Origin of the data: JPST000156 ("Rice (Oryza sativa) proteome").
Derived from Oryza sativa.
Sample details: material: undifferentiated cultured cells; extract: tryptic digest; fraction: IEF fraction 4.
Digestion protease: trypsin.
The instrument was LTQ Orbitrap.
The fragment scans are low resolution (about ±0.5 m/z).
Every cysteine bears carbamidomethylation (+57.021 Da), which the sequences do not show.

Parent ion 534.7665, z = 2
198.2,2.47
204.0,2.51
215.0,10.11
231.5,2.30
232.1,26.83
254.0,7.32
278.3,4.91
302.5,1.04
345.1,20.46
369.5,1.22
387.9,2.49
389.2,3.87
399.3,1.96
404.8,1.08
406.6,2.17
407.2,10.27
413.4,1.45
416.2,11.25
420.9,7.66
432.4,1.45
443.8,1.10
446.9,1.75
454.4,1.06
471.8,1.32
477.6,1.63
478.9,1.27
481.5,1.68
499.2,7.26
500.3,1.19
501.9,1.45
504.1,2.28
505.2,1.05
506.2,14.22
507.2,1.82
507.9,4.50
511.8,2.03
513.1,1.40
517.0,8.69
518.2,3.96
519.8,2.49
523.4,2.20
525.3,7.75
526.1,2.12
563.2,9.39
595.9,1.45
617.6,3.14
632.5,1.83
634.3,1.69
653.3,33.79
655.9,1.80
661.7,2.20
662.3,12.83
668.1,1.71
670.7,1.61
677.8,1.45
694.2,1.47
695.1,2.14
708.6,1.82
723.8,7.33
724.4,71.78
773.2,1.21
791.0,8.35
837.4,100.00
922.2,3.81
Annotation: 278.3 y2 | 407.2 y3 | 506.2 y4 | 653.3 y5 | 724.4 y6 | 837.4 y7 | 499.2 y8²⁺ | 232.1 b2 | 345.1 b3 | 416.2 b4 | 563.2 b5 | 662.3 b6 | 922.2 b8 | 389.2 y3-H2O | 215.0 b2-NH3 | 204.0 a2 | 507.2 y4 M+1
Sequence: ACLAFVEMK
ID confidence: secure
Other contenders: nothing close
Mods: only the fixed ones
Monoisotopic mass: 1067.5144 Da
Precursor mass error: +3.8 ppm
Matched intensity: 74%
Cleavages seen: 8 of 8
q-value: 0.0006
Neutral mass: 1067.518 Da